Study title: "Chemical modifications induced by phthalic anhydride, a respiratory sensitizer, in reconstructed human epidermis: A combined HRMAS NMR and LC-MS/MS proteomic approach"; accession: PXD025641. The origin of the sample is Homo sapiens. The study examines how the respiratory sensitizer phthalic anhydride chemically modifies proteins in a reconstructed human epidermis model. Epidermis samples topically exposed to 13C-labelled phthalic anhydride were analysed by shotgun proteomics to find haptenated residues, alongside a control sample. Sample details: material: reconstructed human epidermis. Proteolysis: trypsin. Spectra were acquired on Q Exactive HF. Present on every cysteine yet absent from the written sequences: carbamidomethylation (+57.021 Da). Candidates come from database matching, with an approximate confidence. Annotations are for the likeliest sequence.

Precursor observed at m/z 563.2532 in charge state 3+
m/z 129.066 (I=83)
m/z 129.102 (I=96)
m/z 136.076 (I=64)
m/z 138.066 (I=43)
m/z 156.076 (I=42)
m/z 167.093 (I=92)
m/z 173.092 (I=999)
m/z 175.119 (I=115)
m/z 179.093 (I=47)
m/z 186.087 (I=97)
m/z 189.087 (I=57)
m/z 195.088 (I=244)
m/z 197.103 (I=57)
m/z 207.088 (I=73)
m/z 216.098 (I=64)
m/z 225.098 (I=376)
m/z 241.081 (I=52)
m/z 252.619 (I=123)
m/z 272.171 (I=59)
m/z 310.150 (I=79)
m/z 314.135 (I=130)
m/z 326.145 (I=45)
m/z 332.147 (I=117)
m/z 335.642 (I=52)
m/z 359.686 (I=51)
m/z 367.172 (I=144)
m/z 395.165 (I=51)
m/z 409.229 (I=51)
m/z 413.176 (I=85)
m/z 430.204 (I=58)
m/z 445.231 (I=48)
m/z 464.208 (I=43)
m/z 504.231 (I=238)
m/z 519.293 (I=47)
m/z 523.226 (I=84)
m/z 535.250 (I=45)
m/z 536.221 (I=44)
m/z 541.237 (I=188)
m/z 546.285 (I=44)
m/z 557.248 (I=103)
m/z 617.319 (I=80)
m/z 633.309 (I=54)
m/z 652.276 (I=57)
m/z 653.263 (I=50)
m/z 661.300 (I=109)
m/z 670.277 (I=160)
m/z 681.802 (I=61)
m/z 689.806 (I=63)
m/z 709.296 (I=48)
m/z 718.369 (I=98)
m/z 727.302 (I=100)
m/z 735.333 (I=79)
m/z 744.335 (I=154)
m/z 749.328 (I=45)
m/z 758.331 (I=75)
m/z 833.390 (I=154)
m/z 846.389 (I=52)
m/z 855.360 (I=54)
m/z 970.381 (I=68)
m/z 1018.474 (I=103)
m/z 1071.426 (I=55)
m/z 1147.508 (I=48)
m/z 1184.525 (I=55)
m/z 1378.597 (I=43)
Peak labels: 173.092 y2 +PG; 310.150 y3 +H; 367.172 y4 +G; 504.231 y5 +H; 252.619 y5++; 617.319 y6 +I; 718.369 y7 +T; 359.686 y7++; 833.390 y8 +D; 1018.474 y10 +GQ; 1147.508 y11 +E; 681.802 y13++ +SQ; 225.098 b2 +HS; 326.145 b3 +T; 413.176 b4 +S; 541.237 b5 +Q; 670.277 b6 +E; 335.642 b6++; 727.302 b7 +G; 855.360 b8 +Q; 970.381 b9 +D; 1071.426 b10 +T; 536.221 b10++; 1184.525 b11 +I; 661.300 b12++ +H; 1378.597 b13 +G; 689.806 b13++; 758.331 b14++ +H; 207.088 b2-H2O; 395.165 b4-H2O; 523.226 b5-H2O; 652.276 b6-H2O; 653.263 b6-NH3; 709.296 b7-H2O; 749.328 b14-H2O++; 197.103 a2; 557.248 p-H2O+++; 167.093 internal-HG-CO; 186.087 internal-GQ; 189.087 internal-ST; 195.088 internal-HG; 216.098 internal-SQ; 332.147 internal-HGH; 445.231 internal-IHGH
Best candidate: HSTSQEGQDTIHGHPG, 0.99
Elemental formula: C68H102N24O27; Monoisotopic mass: 1686.7346 Da; Bond coverage: 13 of 15; Protein match: Filaggrin (FLG, P20930); Location: 2452-2467; Organism: Homo sapiens; Residues the ladder does not order: H1-S2, P15-G16